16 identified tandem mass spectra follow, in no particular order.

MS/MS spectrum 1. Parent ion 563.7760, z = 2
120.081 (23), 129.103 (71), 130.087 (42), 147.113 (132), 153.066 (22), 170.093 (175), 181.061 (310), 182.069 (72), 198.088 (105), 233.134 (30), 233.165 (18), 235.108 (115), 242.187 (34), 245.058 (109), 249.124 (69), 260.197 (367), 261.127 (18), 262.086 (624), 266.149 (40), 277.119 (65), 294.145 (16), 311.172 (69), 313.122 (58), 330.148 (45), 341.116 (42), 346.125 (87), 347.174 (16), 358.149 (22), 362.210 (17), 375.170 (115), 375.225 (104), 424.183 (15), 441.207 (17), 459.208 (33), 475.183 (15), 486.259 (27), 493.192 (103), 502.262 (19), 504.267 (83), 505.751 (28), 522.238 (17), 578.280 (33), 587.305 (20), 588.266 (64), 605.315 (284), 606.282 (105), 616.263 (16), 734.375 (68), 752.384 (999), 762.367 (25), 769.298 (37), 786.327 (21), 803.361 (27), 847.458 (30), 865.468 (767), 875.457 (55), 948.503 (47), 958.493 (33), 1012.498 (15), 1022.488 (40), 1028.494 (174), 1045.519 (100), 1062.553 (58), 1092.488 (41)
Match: NM[Oxidation]IFTEDLK [0.99]
Molecular formula: C49H79N11O17S; Calculated monoisotopic mass: 1125.5376 Da; Cleavages seen: 8 of 8; Species: Trichoplusia ni
What each peak is: 120.081 immonium F | 129.103 y(1)-H2O | 130.087 y(1)-NH3 | 147.113 y(1) | 198.088 b(2)-CH4SO | 233.134 internal M[Oxidation]I-CO | 242.187 y(2)-H2O | 245.058 b(2)-NH3 | 249.124 internal FT | 260.197 y(2) | 261.127 internal M[Oxidation]I | 262.086 b(2) | 311.172 b(3)-CH4SO | 346.125 internal TED | 347.174 a(3) | 362.210 internal IFT | 375.170 b(3) | 375.225 y(3) | 459.208 internal TEDL | 486.259 y(4)-H2O | 493.192 internal FTED | 504.267 y(4) | 522.238 b(4) | 587.305 y(5)-H2O | 605.315 y(5) | 734.375 y(6)-H2O | 752.384 y(6) | 803.361 b(7)-CH4SO | 847.458 y(7)-H2O | 865.468 y(7) | 948.503 y(8)-CH4SO | 1012.498 y(8)

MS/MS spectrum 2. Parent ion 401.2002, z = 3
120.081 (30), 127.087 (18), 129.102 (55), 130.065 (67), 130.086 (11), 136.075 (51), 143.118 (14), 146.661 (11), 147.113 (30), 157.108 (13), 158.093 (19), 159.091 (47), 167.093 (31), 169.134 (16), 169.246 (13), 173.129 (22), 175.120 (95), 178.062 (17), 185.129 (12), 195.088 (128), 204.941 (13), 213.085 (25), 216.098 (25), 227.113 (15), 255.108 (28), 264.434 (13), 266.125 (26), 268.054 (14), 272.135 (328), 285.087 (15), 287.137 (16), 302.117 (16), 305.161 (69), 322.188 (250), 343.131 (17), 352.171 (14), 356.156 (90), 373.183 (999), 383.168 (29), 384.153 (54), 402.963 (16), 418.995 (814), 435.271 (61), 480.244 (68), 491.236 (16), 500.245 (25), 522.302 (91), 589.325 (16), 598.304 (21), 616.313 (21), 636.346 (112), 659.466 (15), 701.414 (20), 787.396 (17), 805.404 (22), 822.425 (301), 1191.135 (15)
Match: GGAGHWNSIFR [0.99]
Molecular formula: C54H76N18O14; Calculated monoisotopic mass: 1200.5788 Da; Cleavages seen: 7 of 10
What each peak is: 120.081 immonium F | 157.108 y(1)-H2O | 158.093 a(3) | 159.091 immonium W | 175.120 y(1) | 266.125 internal AGH | 305.161 y(2)-NH3 | 322.188 y(2) | 435.271 y(3) | 480.244 y(7)++ | 500.245 y(8)-NH3++ | 522.302 y(4) | 636.346 y(5) | 805.404 y(6)-NH3 | 822.425 y(6)

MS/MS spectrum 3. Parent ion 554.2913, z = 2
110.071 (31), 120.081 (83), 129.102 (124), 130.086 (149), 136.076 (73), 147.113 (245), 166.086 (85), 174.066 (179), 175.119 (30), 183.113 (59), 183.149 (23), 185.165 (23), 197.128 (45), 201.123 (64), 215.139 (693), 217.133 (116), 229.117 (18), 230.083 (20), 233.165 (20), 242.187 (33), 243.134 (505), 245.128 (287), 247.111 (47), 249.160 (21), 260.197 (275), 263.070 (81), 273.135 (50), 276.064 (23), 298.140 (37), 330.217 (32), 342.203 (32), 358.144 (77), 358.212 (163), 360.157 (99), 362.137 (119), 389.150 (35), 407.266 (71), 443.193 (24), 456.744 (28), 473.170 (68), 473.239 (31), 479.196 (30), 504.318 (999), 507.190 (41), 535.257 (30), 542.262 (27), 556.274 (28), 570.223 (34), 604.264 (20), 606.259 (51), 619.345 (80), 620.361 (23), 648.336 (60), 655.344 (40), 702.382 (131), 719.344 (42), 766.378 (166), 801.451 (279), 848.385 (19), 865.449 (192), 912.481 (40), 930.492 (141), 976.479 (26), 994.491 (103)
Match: IEVM[Oxidation]DPFIK [0.99]
Molecular formula: C51H82N10O15S; Calculated monoisotopic mass: 1106.5682 Da; Cleavages seen: 8 of 8
What each peak is: 120.081 immonium F | 129.102 y(1)-H2O | 130.086 y(1)-NH3 | 147.113 y(1) | 201.123 internal EV-CO | 215.139 a(2) | 217.133 internal PF-CO | 229.117 internal EV | 242.187 y(2)-H2O | 243.134 b(2) | 245.128 internal PF | 247.111 internal VM[Oxidation] | 260.197 y(2) | 263.070 internal M[Oxidation]D | 342.203 b(3) | 358.212 internal PFI | 360.157 internal DPF | 362.137 internal VM[Oxidation]D | 407.266 y(3) | 473.239 internal DPFI | 504.318 y(4) | 507.190 internal M[Oxidation]DPF | 604.264 b(5) | 619.345 y(5) | 702.382 y(6)-CH4SO | 766.378 y(6) | 801.451 y(7)-CH4SO | 848.385 b(7) | 865.449 y(7) | 930.492 y(8)-CH4SO | 976.479 y(8)-H2O | 994.491 y(8)

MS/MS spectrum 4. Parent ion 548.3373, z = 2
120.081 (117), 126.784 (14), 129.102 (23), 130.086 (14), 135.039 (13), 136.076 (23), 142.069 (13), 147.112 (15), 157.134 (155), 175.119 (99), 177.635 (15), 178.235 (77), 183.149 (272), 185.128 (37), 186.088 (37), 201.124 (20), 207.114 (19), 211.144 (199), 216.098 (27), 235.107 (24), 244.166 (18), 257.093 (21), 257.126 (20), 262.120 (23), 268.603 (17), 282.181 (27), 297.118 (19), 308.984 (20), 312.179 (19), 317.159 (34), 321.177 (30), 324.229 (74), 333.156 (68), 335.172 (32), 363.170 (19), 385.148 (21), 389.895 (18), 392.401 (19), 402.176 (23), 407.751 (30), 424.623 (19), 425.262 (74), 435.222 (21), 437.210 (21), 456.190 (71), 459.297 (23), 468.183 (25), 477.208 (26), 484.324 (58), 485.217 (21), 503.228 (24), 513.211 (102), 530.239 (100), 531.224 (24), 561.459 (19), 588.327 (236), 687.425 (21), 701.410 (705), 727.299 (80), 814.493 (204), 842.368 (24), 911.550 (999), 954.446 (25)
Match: ALPILYIHR [0.99]
Molecular formula: C53H86N14O11; Calculated monoisotopic mass: 1094.6600 Da; Cleavages seen: 7 of 8
What each peak is: 136.076 immonium Y | 157.134 a(2) | 175.119 y(1) | 183.149 internal LP-CO | 185.128 b(2) | 211.144 internal LP | 282.181 b(3) | 312.179 y(2) | 324.229 internal LPI | 407.751 y(6)++ | 425.262 y(3) | 588.327 y(4) | 701.410 y(5) | 814.493 y(6) | 911.550 y(7)

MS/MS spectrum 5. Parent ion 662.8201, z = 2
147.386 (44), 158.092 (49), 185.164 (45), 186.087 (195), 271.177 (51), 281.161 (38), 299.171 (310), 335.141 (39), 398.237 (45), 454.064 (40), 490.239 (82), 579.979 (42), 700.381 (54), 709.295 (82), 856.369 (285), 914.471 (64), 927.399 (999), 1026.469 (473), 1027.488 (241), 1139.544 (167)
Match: NALVAFEC[Carbamidomethyl]GTSR [0.90]
Molecular formula: C55H89N17O19S; Calculated monoisotopic mass: 1323.6241 Da; Cleavages seen: 5 of 11; Species: Trichoplusia ni
What each peak is: 158.092 a(2) | 186.087 b(2) | 271.177 a(3) | 281.161 b(3)-H2O | 299.171 b(3) | 398.237 b(4) | 709.295 y(6) | 856.369 y(7) | 927.399 y(8) | 1026.469 y(9) | 1139.544 y(10)

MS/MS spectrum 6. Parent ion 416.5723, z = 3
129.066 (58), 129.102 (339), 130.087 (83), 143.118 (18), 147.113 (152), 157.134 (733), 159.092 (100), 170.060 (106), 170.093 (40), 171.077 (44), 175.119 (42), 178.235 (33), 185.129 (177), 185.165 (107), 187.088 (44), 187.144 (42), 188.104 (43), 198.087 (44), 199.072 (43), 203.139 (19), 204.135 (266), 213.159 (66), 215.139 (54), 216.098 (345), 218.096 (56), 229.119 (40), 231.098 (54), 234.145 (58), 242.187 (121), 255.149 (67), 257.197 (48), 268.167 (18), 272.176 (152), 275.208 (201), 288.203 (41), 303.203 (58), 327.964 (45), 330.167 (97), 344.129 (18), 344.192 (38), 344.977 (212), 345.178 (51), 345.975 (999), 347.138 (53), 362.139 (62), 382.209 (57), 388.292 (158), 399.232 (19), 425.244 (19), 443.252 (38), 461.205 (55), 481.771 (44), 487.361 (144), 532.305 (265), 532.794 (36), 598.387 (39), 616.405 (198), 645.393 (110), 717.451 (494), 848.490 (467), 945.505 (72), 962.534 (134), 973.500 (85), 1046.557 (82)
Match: ALTNMTEVLKK [0.99]
Molecular formula: C54H98N14O17S; Calculated monoisotopic mass: 1246.6955 Da; Cleavages seen: 9 of 10
What each peak is: 129.102 y(1)-H2O | 130.087 y(1)-NH3 | 147.113 y(1) | 157.134 a(2) | 185.129 b(2) | 185.165 internal VL-CO | 187.144 internal LT-CO | 188.104 internal TN-CO | 198.087 internal TN-H2O | 213.159 internal VL | 215.139 internal LT | 216.098 internal TN | 229.119 internal EV | 231.098 internal TE | 242.187 internal LK | 257.197 y(2)-H2O | 268.167 b(3)-H2O | 275.208 y(2) | 330.167 internal TEV | 344.129 internal MTE-H2O | 347.138 internal TNM | 362.139 internal MTE | 382.209 b(4)-H2O | 388.292 y(3) | 443.252 internal TEVL | 461.205 internal MTEV | 481.771 y(8)++ | 487.361 y(4) | 598.387 y(5)-H2O | 616.405 y(5) | 717.451 y(6) | 848.490 y(7) | 945.505 y(8)-NH3 | 962.534 y(8) | 973.500 b(9) | 1046.557 y(9)-NH3

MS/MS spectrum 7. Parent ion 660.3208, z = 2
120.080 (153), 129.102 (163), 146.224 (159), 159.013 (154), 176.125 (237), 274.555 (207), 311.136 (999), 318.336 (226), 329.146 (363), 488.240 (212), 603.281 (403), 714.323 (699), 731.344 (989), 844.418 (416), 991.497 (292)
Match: EAQFIQNNNNK [0.90]
Molecular formula: C55H86N18O20; Calculated monoisotopic mass: 1318.6266 Da; Cleavages seen: 3 of 10; Species: Trichoplusia ni
What each peak is: 120.080 immonium F | 129.102 y(1)-H2O | 311.136 b(3)-H2O | 329.146 b(3) | 603.281 y(5) | 714.323 y(6)-NH3 | 731.344 y(6) | 991.497 y(8)

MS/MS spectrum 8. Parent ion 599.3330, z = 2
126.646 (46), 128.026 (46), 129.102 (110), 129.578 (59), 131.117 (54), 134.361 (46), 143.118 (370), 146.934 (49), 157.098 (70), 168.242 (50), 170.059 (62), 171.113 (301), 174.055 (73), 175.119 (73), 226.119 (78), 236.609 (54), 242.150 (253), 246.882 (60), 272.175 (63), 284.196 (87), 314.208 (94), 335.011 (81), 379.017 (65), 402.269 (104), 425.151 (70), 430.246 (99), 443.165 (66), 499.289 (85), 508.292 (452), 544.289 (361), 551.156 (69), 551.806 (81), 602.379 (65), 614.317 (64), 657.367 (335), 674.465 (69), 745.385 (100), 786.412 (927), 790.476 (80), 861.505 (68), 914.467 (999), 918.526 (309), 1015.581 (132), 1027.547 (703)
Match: AVLQEINGPTR [0.99]
Molecular formula: C51H88N16O17; Calculated monoisotopic mass: 1196.6513 Da; Cleavages seen: 7 of 10; Species: Trichoplusia ni
What each peak is: 143.118 a(2) | 171.113 b(2) | 175.119 y(1) | 242.150 internal LQ | 284.196 b(3) | 430.246 y(4) | 544.289 y(5) | 657.367 y(6) | 786.412 y(7) | 914.467 y(8) | 1027.547 y(9)

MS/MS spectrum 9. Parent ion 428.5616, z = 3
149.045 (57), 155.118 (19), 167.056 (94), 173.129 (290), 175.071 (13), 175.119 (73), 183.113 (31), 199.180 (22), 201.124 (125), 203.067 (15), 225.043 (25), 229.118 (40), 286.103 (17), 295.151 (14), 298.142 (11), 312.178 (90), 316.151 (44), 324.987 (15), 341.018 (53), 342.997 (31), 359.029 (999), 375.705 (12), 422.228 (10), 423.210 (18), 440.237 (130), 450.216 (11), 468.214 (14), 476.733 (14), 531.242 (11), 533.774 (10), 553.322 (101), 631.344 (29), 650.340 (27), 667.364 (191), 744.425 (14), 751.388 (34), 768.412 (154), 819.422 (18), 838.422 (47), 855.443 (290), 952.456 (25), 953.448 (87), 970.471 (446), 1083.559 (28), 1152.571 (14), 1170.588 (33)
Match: LSLDSTNLQHR [0.99]
Molecular formula: C53H90N18O19; Calculated monoisotopic mass: 1282.6630 Da; Cleavages seen: 10 of 10; Species: Trichoplusia ni
What each peak is: 173.129 a(2) | 175.071 internal DS-CO | 175.119 y(1) | 183.113 b(2)-H2O | 201.124 b(2) | 203.067 internal DS | 229.118 internal LD | 295.151 y(2)-NH3 | 298.142 internal SLD-H2O | 312.178 y(2) | 316.151 internal SLD | 375.705 y(6)-H2O++ | 422.228 y(3)-H2O | 423.210 y(3)-NH3 | 440.237 y(3) | 476.733 y(8)-H2O++ | 553.322 y(4) | 650.340 y(5)-NH3 | 667.364 y(5) | 751.388 y(6)-NH3 | 768.412 y(6) | 838.422 y(7)-NH3 | 855.443 y(7) | 952.456 y(8)-H2O | 953.448 y(8)-NH3 | 970.471 y(8) | 1083.559 y(9) | 1152.571 y(10)-H2O | 1170.588 y(10)

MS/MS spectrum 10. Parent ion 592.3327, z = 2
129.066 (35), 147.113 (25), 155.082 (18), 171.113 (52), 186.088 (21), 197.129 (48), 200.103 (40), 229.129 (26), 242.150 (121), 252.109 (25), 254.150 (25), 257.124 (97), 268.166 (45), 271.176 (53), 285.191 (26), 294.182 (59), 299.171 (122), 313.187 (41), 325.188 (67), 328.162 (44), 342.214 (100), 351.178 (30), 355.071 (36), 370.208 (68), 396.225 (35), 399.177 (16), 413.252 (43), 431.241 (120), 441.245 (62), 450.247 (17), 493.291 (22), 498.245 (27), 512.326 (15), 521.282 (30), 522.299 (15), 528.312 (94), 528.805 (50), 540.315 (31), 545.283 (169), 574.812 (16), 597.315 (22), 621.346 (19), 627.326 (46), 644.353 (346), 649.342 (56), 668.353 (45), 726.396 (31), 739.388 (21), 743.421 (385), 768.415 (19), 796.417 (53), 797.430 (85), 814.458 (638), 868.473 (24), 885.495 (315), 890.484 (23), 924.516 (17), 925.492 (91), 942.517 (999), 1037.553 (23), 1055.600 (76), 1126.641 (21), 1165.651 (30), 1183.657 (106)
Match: GALGAAVVNHFK [0.99]
Molecular formula: C54H86N16O14; Calculated monoisotopic mass: 1182.6509 Da; Cleavages seen: 11 of 11; Species: Trichoplusia ni
What each peak is: 129.066 b(2) | 147.113 y(1) | 171.113 internal LG | 200.103 internal GAA | 242.150 b(3) | 252.109 internal NH | 271.176 a(4) | 294.182 y(2) | 299.171 b(4) | 313.187 internal VVN | 342.214 a(5) | 351.178 internal VNH | 370.208 b(5) | 399.177 internal NHF | 413.252 a(6) | 431.241 y(3) | 441.245 b(6) | 450.247 internal VVNH | 498.245 internal VNHF | 522.299 b(7)-H2O | 540.315 b(7) | 545.283 y(4) | 627.326 y(5)-NH3 | 644.353 y(5) | 726.396 y(6)-NH3 | 743.421 y(6) | 797.430 y(7)-NH3 | 814.458 y(7) | 868.473 y(8)-NH3 | 885.495 y(8) | 890.484 b(10) | 925.492 y(9)-NH3 | 942.517 y(9) | 1037.553 b(11) | 1055.600 y(10) | 1126.641 y(11) | 1183.657 precursor

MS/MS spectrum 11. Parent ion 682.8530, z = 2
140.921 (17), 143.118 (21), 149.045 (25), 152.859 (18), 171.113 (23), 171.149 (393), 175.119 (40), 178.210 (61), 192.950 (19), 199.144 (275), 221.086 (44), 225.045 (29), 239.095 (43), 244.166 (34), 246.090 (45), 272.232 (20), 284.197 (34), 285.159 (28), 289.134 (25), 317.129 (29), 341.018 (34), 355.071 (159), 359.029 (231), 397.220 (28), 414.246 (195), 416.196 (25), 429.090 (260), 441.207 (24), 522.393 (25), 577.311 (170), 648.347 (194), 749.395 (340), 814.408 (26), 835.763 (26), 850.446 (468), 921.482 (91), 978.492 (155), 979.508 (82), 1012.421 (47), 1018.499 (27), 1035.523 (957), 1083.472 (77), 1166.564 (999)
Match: VVMGGATTAYPAAR [0.99]
Molecular formula: C59H97N17O18S; Calculated monoisotopic mass: 1363.6918 Da; Cleavages seen: 9 of 13; Species: Trichoplusia ni
What each peak is: 171.149 a(2) | 175.119 y(1) | 199.144 b(2) | 246.090 internal MGG | 317.129 internal MGGA | 397.220 y(4)-NH3 | 414.246 y(4) | 577.311 y(5) | 648.347 y(6) | 749.395 y(7) | 850.446 y(8) | 921.482 y(9) | 1018.499 y(11)-NH3 | 1035.523 y(11) | 1166.564 y(12)

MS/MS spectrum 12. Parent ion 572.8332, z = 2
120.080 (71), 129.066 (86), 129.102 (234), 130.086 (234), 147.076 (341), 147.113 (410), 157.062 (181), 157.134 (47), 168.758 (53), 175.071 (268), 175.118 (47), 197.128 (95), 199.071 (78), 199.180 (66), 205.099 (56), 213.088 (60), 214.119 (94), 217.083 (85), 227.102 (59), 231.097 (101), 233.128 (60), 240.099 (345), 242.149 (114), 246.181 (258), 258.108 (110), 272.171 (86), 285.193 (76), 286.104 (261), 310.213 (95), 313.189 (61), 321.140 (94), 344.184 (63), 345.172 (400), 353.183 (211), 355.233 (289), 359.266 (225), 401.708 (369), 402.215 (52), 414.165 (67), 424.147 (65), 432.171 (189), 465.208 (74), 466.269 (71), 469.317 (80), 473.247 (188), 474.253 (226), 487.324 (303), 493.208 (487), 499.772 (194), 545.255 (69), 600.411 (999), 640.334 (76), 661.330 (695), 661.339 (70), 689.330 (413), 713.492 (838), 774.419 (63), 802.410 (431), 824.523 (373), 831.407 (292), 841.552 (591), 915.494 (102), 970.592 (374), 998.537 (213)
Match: SSEQLLQIVK [0.99]
Molecular formula: C50H89N13O17; Calculated monoisotopic mass: 1143.6499 Da; Cleavages seen: 8 of 9; Species: Trichoplusia ni
What each peak is: 129.102 y(1)-H2O | 130.086 y(1)-NH3 | 147.076 a(2) | 147.113 y(1) | 157.062 b(2)-H2O | 175.071 b(2) | 199.071 internal SE-H2O | 217.083 internal SE | 240.099 internal EQ-H2O | 242.149 internal QL | 246.181 y(2) | 258.108 internal EQ | 286.104 b(3)-H2O | 355.233 internal QLL | 359.266 y(3) | 414.165 b(4)-H2O | 432.171 b(4) | 487.324 y(4) | 545.255 b(5) | 600.411 y(5) | 640.334 b(6)-H2O | 713.492 y(6) | 824.523 y(7)-NH3 | 841.552 y(7) | 970.592 y(8)

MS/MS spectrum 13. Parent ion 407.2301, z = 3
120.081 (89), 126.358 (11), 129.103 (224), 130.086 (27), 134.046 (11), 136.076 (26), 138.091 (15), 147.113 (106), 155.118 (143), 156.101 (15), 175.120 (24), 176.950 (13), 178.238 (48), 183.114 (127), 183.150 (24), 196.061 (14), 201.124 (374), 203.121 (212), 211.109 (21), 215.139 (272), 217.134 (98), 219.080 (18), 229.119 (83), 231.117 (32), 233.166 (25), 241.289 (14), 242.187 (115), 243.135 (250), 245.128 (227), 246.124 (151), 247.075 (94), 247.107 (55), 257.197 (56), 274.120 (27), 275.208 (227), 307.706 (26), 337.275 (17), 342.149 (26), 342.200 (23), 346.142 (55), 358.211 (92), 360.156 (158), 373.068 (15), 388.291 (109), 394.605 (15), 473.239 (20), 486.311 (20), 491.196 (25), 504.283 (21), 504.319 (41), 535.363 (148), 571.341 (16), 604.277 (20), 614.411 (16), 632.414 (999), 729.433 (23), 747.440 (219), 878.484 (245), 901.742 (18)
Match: IEVMDPFIKK [0.99]
Molecular formula: C57H94N12O15S; Calculated monoisotopic mass: 1218.6682 Da; Cleavages seen: 8 of 9
What each peak is: 120.081 immonium F | 129.103 y(1)-H2O | 130.086 y(1)-NH3 | 147.113 y(1) | 201.124 internal EV-CO | 203.121 internal VM-CO | 211.109 internal EV-H2O | 215.139 a(2) | 217.134 internal PF-CO | 219.080 internal MD-CO | 229.119 internal EV | 231.117 internal VM | 242.187 internal IK | 243.135 b(2) | 245.128 internal PF | 247.075 internal MD | 257.197 y(2)-H2O | 275.208 y(2) | 342.200 b(3) | 346.142 internal VMD | 358.211 internal PFI | 360.156 internal DPF | 388.291 y(3) | 473.239 b(4) | 486.311 internal PFIK | 491.196 internal MDPF | 535.363 y(4) | 632.414 y(5) | 729.433 y(6)-H2O | 747.440 y(6) | 878.484 y(7)

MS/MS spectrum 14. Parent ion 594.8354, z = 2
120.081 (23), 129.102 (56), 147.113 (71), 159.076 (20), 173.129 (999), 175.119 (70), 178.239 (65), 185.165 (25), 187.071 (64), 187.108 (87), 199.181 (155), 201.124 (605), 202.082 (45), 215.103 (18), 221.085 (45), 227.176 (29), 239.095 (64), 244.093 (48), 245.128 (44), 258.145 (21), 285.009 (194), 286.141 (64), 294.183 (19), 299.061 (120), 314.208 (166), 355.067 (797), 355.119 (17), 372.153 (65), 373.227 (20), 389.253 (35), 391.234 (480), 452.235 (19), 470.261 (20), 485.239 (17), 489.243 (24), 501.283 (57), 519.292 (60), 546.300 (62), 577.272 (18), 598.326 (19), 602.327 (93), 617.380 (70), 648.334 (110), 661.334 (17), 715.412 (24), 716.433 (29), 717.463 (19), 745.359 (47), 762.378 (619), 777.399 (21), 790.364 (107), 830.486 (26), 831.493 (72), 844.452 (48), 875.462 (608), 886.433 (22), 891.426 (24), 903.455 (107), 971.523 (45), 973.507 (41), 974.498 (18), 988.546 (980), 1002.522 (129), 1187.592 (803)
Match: TVLINEQPFK [0.99]
Molecular formula: C55H89N13O16; Calculated monoisotopic mass: 1187.6550 Da; Cleavages seen: 8 of 9
What each peak is: 120.081 immonium F | 129.102 y(1)-H2O | 147.113 y(1) | 173.129 a(2) | 199.181 internal LI-CO | 201.124 b(2) | 227.176 internal LI | 244.093 internal NE | 245.128 internal PF | 294.183 y(2) | 314.208 b(3) | 372.153 internal NEQ | 373.227 y(3)-H2O | 391.234 y(3) | 470.261 internal LINE | 485.239 internal INEQ | 501.283 y(4)-H2O | 519.292 y(4) | 648.334 y(5) | 745.359 y(6)-NH3 | 762.378 y(6) | 875.462 y(7) | 971.523 y(8)-NH3 | 988.546 y(8)

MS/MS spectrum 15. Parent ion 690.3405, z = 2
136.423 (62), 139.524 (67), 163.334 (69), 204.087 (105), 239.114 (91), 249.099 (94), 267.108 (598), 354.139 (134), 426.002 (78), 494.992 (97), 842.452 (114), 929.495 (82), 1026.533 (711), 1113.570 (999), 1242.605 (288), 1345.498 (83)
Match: HESPSPPTMLQR [0.90]
Molecular formula: C58H94N18O19S; Calculated monoisotopic mass: 1378.6663 Da; Cleavages seen: 5 of 11
What each peak is: 239.114 a(2) | 249.099 b(2)-H2O | 267.108 b(2) | 354.139 b(3) | 842.452 y(7) | 929.495 y(8) | 1026.533 y(9) | 1113.570 y(10) | 1242.605 y(11)

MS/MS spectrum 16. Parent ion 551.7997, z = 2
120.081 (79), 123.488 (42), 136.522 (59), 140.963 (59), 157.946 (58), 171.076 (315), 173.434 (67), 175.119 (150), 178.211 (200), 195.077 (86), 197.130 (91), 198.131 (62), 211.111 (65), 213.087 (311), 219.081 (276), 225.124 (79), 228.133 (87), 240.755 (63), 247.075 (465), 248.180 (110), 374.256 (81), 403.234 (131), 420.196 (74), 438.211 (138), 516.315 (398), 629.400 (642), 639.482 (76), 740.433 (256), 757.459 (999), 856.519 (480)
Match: DMVQLLLDR [0.99]
Molecular formula: C47H83N13O15S; Calculated monoisotopic mass: 1101.5852 Da; Cleavages seen: 6 of 8
What each peak is: 175.119 y(1) | 219.081 a(2) | 228.133 internal VQ | 247.075 b(2) | 403.234 y(3) | 516.315 y(4) | 629.400 y(5) | 740.433 y(6)-NH3 | 757.459 y(6)

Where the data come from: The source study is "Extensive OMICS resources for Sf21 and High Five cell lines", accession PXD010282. Species listed for the study: Spodoptera frugiperda and Trichoplusia ni. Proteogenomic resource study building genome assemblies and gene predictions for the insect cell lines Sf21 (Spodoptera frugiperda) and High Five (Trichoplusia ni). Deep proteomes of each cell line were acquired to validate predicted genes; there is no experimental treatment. For digestion, trypsin was used. The software merged each recognised isotope cluster into one peak at charge 1.